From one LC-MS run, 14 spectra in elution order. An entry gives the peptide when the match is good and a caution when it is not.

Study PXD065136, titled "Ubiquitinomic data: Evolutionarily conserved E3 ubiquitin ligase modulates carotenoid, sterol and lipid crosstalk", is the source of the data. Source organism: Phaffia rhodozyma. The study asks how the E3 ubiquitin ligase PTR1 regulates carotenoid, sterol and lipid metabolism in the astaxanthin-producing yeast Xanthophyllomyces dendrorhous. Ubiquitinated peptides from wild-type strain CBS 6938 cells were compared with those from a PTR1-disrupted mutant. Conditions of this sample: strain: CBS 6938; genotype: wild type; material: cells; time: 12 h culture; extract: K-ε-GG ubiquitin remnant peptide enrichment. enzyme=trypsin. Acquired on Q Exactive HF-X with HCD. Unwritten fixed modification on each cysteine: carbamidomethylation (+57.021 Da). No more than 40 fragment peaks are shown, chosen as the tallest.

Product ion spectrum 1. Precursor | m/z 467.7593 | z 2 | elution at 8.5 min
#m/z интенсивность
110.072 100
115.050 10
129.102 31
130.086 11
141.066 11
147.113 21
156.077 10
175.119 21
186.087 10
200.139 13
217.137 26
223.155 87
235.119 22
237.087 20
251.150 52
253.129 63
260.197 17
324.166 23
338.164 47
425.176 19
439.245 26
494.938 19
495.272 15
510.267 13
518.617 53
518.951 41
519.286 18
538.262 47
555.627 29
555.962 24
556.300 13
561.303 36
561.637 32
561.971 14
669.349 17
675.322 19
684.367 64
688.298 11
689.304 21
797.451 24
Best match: HISEAHLK
Confidence in the match: 99%
Close rivals: none
Explained intensity: 48% | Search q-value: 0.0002 | Protein's organism: Phaffia rhodozyma | Measured neutral mass: 933.504 Da | Stretches of unproven order: S3-A5
Interpreted peaks: 147.113 = y(1), 260.197 = y(2), 684.367 = y(6), 797.451 = y(7), 251.150 = b(2), 538.262 = b(5), 675.322 = b(6), 338.164 = b(6)^2+, 129.102 = y(1)-H2O, 130.086 = y(1)-NH3, 223.155 = a(2), 510.267 = a(5), 425.176 = int SEAH, 110.072 = immonium H

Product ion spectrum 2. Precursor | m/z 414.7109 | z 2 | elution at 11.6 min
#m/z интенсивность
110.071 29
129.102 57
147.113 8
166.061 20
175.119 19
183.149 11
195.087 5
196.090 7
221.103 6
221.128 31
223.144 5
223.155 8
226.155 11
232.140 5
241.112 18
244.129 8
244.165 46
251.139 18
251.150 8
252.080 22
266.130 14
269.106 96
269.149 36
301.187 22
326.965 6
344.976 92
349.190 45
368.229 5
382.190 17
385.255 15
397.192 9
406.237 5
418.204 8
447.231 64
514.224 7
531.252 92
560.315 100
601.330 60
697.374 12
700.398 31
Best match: MHLGSGAR
Confidence in the match: 98%
Close rivals: none
Explained intensity: 37% | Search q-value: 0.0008 | Protein's organism: Phaffia rhodozyma | Measured neutral mass: 827.407 Da | Stretches of unproven order: G4-A7
Interpreted peaks: 175.119 = y(1), 447.231 = y(5), 560.315 = y(6), 697.374 = y(7), 349.190 = y(7)^2+, 269.106 = b(2), 382.190 = b(3), 241.112 = a(2), 110.071 = immonium H

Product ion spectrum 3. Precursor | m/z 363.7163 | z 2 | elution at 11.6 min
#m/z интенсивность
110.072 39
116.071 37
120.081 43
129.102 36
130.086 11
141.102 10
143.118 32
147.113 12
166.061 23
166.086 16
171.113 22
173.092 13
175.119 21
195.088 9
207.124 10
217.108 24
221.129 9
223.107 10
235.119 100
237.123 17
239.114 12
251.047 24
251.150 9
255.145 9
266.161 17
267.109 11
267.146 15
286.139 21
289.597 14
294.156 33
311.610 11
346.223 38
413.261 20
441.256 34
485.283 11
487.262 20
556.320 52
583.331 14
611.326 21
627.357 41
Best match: VAAVNPR
Confidence in the match: 99%
Close rivals: none
Explained intensity: 20% | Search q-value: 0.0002 | Protein's organism: Phaffia rhodozyma | Measured neutral mass: 725.418 Da | Stretches of unproven order: V4-P6
Interpreted peaks: 175.119 = y(1), 485.283 = y(4), 556.320 = y(5), 627.357 = y(6), 171.113 = b(2), 255.145 = y(2)-NH3, 143.118 = a(2)

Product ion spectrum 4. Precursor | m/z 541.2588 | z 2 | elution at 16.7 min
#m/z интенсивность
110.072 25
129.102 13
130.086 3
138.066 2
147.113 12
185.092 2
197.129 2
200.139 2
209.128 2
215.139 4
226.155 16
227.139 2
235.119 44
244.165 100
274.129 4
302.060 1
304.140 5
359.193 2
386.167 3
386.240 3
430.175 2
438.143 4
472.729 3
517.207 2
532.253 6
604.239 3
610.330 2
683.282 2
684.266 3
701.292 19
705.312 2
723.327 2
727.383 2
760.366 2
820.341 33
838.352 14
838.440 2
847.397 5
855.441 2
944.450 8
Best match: HPSMNGVDPK
Confidence in the match: 99%
Close rivals: none
Explained intensity: 84% | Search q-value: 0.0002 | Protein's organism: Phaffia rhodozyma | Measured neutral mass: 1080.503 Da | Stretches of unproven order: M4-V7
Interpreted peaks: 147.113 = y(1), 244.165 = y(2), 359.193 = y(3), 760.366 = y(7), 847.397 = y(8), 944.450 = y(9), 472.729 = y(9)^2+, 235.119 = b(2), 723.327 = b(7), 838.352 = b(8), 129.102 = y(1)-H2O, 130.086 = y(1)-NH3, 226.155 = y(2)-H2O, 227.139 = y(2)-NH3, 304.140 = b(3)-H2O, 705.312 = b(7)-H2O, 820.341 = b(8)-H2O, 532.253 = parent-H2O^2+, 185.092 = int PS, 386.167 = int NGVD, 430.175 = int PSMN, 110.072 = immonium H

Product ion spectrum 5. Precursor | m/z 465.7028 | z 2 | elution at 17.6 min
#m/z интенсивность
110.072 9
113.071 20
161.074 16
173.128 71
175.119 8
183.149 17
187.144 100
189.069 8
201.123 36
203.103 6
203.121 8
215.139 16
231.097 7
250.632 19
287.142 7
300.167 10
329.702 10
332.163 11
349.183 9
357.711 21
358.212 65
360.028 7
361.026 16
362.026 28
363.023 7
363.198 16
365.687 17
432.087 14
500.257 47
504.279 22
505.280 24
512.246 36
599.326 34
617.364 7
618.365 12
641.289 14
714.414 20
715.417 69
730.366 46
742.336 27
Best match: GMTEYSSR
Confidence in the match: 90%
Close rivals: none
Explained intensity: 13% | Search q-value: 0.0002 | Protein's organism: Phaffia rhodozyma | Measured neutral mass: 929.391 Da | Stretches of unproven order: G1-M2
Interpreted peaks: 175.119 = y(1), 349.183 = y(3), 512.246 = y(4), 641.289 = y(5), 742.336 = y(6), 189.069 = b(2), 161.074 = a(2)

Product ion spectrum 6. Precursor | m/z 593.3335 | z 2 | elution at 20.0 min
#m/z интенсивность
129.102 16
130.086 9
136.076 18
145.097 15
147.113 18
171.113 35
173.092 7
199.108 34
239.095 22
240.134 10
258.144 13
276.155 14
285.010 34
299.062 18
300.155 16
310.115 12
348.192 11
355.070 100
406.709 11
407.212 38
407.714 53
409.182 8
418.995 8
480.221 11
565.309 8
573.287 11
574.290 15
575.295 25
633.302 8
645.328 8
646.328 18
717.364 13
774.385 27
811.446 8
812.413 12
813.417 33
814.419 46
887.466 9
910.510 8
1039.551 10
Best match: TRNPQITVEK
Confidence in the match: 90%
Close rivals: none
Explained intensity: 12% | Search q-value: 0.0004 | Protein's organism: Phaffia rhodozyma | Measured neutral mass: 1184.652 Da | Stretches of unproven order: T1-T7
Interpreted peaks: 147.113 = y(1), 276.155 = y(2), 811.446 = b(7), 910.510 = b(8), 1039.551 = b(9), 129.102 = y(1)-H2O, 130.086 = y(1)-NH3, 258.144 = y(2)-H2O

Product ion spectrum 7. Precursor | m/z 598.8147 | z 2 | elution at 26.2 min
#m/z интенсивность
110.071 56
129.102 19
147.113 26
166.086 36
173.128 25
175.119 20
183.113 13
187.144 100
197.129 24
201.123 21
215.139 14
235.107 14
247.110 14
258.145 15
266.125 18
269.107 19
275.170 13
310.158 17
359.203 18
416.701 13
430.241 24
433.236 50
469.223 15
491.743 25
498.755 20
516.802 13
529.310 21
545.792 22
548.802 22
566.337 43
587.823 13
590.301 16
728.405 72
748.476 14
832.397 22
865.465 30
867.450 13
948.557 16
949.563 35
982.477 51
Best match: SLMHQAVAPSR
Confidence in the match: 99%
Close rivals: none
Explained intensity: 39% | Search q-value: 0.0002 | Protein's organism: Phaffia rhodozyma | Measured neutral mass: 1195.615 Da | Stretches of unproven order: S1-L2, Q5-A6, P9-S10
Interpreted peaks: 175.119 = y(1), 359.203 = y(3), 430.241 = y(4), 529.310 = y(5), 728.405 = y(7), 865.465 = y(8), 433.236 = y(8)^2+, 498.755 = y(9)^2+, 201.123 = b(2), 469.223 = b(4), 183.113 = b(2)-H2O, 173.128 = a(2), 590.301 = parent-NH3^2+, 110.071 = immonium H

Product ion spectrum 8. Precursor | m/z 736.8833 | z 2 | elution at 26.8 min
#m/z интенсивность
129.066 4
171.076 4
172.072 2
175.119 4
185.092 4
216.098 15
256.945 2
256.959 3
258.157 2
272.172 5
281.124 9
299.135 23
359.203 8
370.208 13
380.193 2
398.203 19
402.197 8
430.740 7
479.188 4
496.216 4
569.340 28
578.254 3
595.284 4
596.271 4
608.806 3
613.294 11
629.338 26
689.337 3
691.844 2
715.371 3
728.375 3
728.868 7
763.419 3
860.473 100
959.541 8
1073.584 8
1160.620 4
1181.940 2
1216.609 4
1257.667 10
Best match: TNPSNVPGHPISPR
Confidence in the match: 99%
Close rivals: none
Explained intensity: 81% | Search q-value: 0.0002 | Protein's organism: Phaffia rhodozyma | Measured neutral mass: 1471.752 Da | Stretches of unproven order: T1-N2, G8-H9, P10-I11
Interpreted peaks: 175.119 = y(1), 272.172 = y(2), 359.203 = y(3), 569.340 = y(5), 763.419 = y(7), 860.473 = y(8), 430.740 = y(8)^2+, 959.541 = y(9), 1073.584 = y(10), 1160.620 = y(11), 1257.667 = y(12), 629.338 = y(12)^2+, 216.098 = b(2), 613.294 = b(6), 496.216 = b(5)-H2O, 595.284 = b(6)-H2O, 596.271 = b(6)-NH3, 728.375 = parent-NH3^2+, 185.092 = int PS, 281.124 = int NPS-H2O, 299.135 = int NPS, 398.203 = int PSNV

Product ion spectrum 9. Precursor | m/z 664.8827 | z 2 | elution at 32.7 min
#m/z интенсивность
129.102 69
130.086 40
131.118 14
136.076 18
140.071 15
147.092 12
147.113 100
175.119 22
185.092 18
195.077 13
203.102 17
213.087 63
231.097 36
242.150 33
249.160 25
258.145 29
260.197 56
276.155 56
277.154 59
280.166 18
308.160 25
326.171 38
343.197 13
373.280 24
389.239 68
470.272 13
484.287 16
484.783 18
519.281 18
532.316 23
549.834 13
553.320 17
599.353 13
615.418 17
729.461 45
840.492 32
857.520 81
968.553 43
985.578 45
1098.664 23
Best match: ETLQQNK[+114.0429]ILK
Confidence in the match: 99%
Close rivals: none
Explained intensity: 63% | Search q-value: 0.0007 | Protein's organism: Phaffia rhodozyma | Measured neutral mass: 1327.751 Da | Stretches of unproven order: E1-T2
Interpreted peaks: 147.113 = y(1), 260.197 = y(2), 373.280 = y(3), 615.418 = y(4), 729.461 = y(5), 857.520 = y(6), 985.578 = y(7), 1098.664 = y(8), 549.834 = y(8)^2+, 231.097 = b(2), 129.102 = y(1)-H2O, 130.086 = y(1)-NH3, 840.492 = y(6)-NH3, 968.553 = y(7)-NH3, 484.783 = y(7)-NH3^2+, 213.087 = b(2)-H2O, 326.171 = b(3)-H2O, 203.102 = a(2), 242.150 = int LQ, 343.197 = int TLQ, 470.272 = int NK[+114.0429]I

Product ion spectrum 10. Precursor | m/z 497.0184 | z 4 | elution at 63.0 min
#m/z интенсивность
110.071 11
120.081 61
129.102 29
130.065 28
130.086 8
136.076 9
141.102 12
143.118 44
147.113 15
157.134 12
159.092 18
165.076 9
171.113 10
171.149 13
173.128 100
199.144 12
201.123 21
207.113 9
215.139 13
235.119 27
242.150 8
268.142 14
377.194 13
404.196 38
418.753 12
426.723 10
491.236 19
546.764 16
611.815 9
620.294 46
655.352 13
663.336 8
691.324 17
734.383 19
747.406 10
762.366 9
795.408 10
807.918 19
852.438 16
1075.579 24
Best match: TVGLFSAPHPITCTEVKK
Confidence in the match: 90%
Close rivals: none
Explained intensity: 40% | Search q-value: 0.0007 | Protein's organism: Phaffia rhodozyma | Measured neutral mass: 1984.044 Da | Stretches of unproven order: T1-V2, G3-L4, S6-A7, P8-H9, P10-K17
Interpreted peaks: 147.113 = y(1), 1075.579 = y(9), 655.352 = y(11)^2+, 734.383 = y(13)^2+, 807.918 = y(14)^2+, 201.123 = b(2), 129.102 = y(1)-H2O, 130.086 = y(1)-NH3, 173.128 = a(2), 110.071 = immonium H, 120.081 = immonium F

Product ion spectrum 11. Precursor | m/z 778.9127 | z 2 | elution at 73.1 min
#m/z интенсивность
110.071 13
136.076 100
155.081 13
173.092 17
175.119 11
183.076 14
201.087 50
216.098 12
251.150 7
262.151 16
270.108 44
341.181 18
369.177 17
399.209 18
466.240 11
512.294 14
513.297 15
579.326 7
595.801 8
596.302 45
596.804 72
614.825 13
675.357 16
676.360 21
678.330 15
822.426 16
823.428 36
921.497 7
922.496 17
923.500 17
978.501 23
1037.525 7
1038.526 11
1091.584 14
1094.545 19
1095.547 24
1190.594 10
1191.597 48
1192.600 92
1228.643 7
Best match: TNIHLWNTLTTSR
Confidence in the match: 90%
Close rivals: none
Explained intensity: 14% | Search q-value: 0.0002 | Protein's organism: Phaffia rhodozyma | Measured neutral mass: 1555.811 Da | Stretches of unproven order: T1-N2, W6-T11
Interpreted peaks: 175.119 = y(1), 262.151 = y(2), 978.501 = y(8), 1091.584 = y(9), 1228.643 = y(10), 614.825 = y(10)^2+, 216.098 = b(2), 466.240 = b(4), 579.326 = b(5), 110.071 = immonium H

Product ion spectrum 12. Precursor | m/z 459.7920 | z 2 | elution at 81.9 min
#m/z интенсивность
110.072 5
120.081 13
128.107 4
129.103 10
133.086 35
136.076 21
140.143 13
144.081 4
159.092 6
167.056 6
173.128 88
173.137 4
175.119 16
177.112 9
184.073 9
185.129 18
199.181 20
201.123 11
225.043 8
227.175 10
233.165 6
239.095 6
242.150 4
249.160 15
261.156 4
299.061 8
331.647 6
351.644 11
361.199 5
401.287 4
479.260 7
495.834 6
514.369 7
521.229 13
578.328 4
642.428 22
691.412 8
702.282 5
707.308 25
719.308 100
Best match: YLQLILR
Confidence in the match: 65%
Close rivals: YLQLLIR [25%]
Measured neutral mass: 917.569 Da
Interpreted peaks, taking the likeliest candidate: 175.119 = y(1), 401.287 = y(3), 514.369 = y(4), 642.428 = y(5), 249.160 = a(2), 136.076 = immonium Y

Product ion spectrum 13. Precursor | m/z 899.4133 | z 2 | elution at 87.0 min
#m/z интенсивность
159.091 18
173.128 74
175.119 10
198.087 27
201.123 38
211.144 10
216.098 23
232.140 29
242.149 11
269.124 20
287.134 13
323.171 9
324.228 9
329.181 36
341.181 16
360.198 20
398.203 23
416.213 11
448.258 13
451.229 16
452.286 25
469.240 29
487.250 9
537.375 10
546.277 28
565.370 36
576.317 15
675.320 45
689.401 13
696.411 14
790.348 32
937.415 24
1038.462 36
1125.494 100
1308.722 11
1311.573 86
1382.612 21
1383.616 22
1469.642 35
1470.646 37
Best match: SIQSAWSTFDEWQGR
Confidence in the match: 99%
Close rivals: none
Explained intensity: 82% | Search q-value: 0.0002 | Protein's organism: Phaffia rhodozyma | Measured neutral mass: 1796.812 Da | Stretches of unproven order: S1-I2
Interpreted peaks: 175.119 = y(1), 232.140 = y(2), 360.198 = y(3), 546.277 = y(4), 675.320 = y(5), 790.348 = y(6), 937.415 = y(7), 1038.462 = y(8), 1125.494 = y(9), 1311.573 = y(10), 1382.612 = y(11), 1469.642 = y(12), 201.123 = b(2), 329.181 = b(3), 416.213 = b(4), 487.250 = b(5), 398.203 = b(4)-H2O, 469.240 = b(5)-H2O, 173.128 = a(2), 198.087 = int QS-H2O, 216.098 = int QS, 242.149 = int IQ, 269.124 = int QSA-H2O, 287.134 = int QSA, 159.091 = immonium W, 1383.616 = y(11) isotope, 1470.646 = y(12) isotope

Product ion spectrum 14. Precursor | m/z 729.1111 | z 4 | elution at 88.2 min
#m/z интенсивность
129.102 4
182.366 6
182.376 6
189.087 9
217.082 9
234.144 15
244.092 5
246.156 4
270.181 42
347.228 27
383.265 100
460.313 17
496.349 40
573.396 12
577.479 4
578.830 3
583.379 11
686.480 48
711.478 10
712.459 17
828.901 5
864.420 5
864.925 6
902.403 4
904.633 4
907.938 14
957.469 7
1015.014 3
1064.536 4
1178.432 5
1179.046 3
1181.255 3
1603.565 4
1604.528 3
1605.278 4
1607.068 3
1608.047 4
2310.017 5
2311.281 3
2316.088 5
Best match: SEDQAALATLVSAAKANFTDK[+114.0429]YEEAR
Confidence in the match: 45%
Close rivals: SEDQAALATLVSAAK[+114.0429]ANFTDKYEEAR [40%]
Protein's organism: Phaffia rhodozyma | Measured neutral mass: 2912.415 Da
Interpreted peaks, taking the likeliest candidate: 246.156 = y(2), 828.901 = y(13)^2+, 864.420 = y(14)^2+, 907.938 = y(15)^2+, 957.469 = y(16)^2+, 1064.536 = y(18)^2+, 217.082 = b(2), 189.087 = a(2), 864.925 = y(14)^2+ isotope